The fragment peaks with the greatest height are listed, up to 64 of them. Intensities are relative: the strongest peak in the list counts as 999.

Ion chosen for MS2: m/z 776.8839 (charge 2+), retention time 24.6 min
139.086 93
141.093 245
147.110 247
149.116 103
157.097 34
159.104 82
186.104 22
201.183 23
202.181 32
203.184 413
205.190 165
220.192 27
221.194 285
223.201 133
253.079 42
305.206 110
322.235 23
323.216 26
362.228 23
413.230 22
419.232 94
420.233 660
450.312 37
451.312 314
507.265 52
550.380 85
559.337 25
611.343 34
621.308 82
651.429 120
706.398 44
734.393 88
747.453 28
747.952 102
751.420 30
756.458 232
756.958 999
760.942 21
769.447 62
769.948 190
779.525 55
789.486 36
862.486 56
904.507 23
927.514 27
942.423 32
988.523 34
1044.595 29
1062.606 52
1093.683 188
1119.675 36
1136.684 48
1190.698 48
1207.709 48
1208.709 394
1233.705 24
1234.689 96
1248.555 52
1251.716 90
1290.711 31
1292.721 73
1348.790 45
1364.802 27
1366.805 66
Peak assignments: none made
Top hit: unidentified
Precursor neutral mass: 1551.753 Da

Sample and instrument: The biological source of the sample is Penaeus vannamei. The enzyme used for digestion was trypsin. MS instrument: Q Exactive HF.